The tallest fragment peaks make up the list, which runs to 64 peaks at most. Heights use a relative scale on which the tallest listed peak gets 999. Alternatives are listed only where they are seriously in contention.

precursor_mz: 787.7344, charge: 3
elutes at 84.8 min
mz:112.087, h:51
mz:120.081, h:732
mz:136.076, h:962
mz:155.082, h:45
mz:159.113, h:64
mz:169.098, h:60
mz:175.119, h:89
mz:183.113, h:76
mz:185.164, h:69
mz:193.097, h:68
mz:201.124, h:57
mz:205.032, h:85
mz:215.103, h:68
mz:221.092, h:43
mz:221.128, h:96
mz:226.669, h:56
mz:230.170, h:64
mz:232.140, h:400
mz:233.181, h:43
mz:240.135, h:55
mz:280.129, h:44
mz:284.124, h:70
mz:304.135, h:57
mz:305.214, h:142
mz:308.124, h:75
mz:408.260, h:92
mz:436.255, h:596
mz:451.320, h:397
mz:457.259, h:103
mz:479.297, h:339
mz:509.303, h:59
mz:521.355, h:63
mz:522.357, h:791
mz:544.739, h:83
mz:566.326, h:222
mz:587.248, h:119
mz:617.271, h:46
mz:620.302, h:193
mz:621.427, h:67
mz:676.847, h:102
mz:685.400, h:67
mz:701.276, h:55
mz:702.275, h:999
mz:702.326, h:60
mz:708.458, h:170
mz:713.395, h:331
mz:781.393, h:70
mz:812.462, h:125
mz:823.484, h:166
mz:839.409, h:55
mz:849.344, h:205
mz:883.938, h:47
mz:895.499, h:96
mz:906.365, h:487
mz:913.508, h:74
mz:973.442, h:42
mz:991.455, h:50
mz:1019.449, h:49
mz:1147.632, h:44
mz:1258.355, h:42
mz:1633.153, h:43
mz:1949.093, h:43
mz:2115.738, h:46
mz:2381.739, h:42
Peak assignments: 451.320 [y1], 522.357 [y2], 621.427 [y3], 708.458 [y4], 823.484 [y5], 436.255 [b1], 587.248 [b2], 702.275 [b3], 849.344 [b4], 906.365 [b5], 1019.449 [b6], 408.260 [a1], 991.455 [a6], 183.113 [internal IS-H2O], 193.097 [internal GY-CO], 201.124 [internal IS], 215.103 [internal VD], 221.092 [internal GY], 308.124 [internal SGY], 120.081 [Imm-F], 136.076 [Imm-Y], 305.214 [intact tag]
Assignment: (+304.21)-MC(+47.98)DFGISGYLVDSVAK(+304.21) (prob. 90%)
Mods: a TMTpro tag on the N-terminus, trioxidation on C2 and a TMTpro tag on K16; Formula: C91[13C]14H167N19[15N]4O33S2; Calculated mass: 2360.1889 Da; Mass error: -3.2 ppm; Share of listed intensity explained: 63%; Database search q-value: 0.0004; Measured neutral mass: 2360.181 Da; Order not shown by the fragments: S7-V11

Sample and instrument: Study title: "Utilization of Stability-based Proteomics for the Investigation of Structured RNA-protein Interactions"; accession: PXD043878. This one is from Homo sapiens. Sample details: strain: LNCaP; material: nuclear lysate. The sample was digested using trypsin. Spectra were recorded on Orbitrap Exploris 480 using HCD fragmentation.